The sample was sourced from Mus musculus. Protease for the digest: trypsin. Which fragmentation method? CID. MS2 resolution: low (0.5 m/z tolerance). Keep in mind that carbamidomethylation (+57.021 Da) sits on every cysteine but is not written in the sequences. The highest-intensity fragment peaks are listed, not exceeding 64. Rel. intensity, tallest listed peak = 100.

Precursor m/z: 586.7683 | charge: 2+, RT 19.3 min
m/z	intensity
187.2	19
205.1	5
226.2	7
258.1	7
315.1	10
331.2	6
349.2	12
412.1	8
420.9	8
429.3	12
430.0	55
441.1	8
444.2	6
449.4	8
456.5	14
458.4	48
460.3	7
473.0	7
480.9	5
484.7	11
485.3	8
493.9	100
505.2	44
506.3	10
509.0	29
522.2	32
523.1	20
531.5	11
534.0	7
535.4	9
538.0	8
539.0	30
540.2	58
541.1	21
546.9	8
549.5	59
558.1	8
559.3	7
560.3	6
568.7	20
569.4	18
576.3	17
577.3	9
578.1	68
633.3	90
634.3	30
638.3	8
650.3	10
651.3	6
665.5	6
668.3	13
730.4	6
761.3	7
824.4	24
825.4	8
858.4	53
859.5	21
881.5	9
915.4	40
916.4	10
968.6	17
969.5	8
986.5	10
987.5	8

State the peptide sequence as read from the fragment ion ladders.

Neutral precursor mass: 1171.522 Da, from m/z 586.7683 at charge 2+.

y ions in order from the C-terminus, measured from water plus a proton (19.018):
y(n) 205.1: +186.1 = a gap, perhaps W, or A + D, or E + G, or S + V
y(n) 349.2: +144.1 = a gap, perhaps G + S
y(n) 505.2: +156.0 = R
y(n) 576.3: +71.1 = A
y(n) 633.3: +57.0 = G
y(n) 761.3: +128.0 = K/Q
y(n) 858.4: +97.1 = P
y(n) 915.4: +57.0 = G
y(n) 986.5: +71.1 = A
Last y -> MH+ (whole peptide): 186.0 = a gap, perhaps W, or A + D, or E + G, or S + V

The b ladder begins at 1.007 (a proton) and is read from the N-terminus:
b(n) 187.2: +186.2 = a gap, perhaps W, or A + D, or E + G, or S + V
b(n) 258.1: +70.9 = A
b(n) 315.1: +57.0 = G
b(n) 412.1: +97.0 = P
b(n) 540.2: +128.1 = K/Q
b(n) 668.3: +128.1 = a gap, perhaps K/Q, or A + G
b(n) 824.4: +156.1 = R
b(n) 881.5: +57.1 = G
Delta mass, final b ion to full peptide (MH+ minus water): 273.0 = a gap, perhaps C(+57.02) + L/I, or S + W

Across the two ladders, b 881.5 to the complement of y 205.1: 86.9 = S

These singly charged ions give only part of the sequence: [gap 186.2]AGP(K/Q)GARGS[gap 186.1].

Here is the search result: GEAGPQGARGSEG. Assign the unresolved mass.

- GE: calculated 186.064, observed 186.2
- EG: calculated 186.064, observed 186.1
Total: 1171.522 Da calculated, 1171.522 Da from the precursor.

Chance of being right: 99%
Ion assignments:
- b2+, 187.2
- y2+, 205.1
- b3+, 258.1
- b4+, 315.1
- y4-H2O+, 331.2
- y4+, 349.2
- b5+, 412.1
- y9++, 430.0
- y10-H2O++, 449.4
- y10++, 458.4
- y11++, 493.9
- y5+, 505.2
- y5+ M+1, 506.3
- b6-H2O+, 522.2
- b6+, 540.2
- b6+ M+1, 541.1
- b12++ or y12-H2O++, 549.5
- y6+, 576.3
- y6+ M+1, 577.3
- parent-H2O++, 578.1
- y7+, 633.3
- y7+ M+1, 634.3
- b8-H2O+, 650.3
- b8+, 668.3
- y8+, 761.3
- b9+, 824.4
- b9+ M+1, 825.4
- y9+, 858.4
- y9+ M+1, 859.5
- b10+, 881.5
- y10+, 915.4
- y10+ M+1, 916.4
- y11+, 986.5
- y11+ M+1, 987.5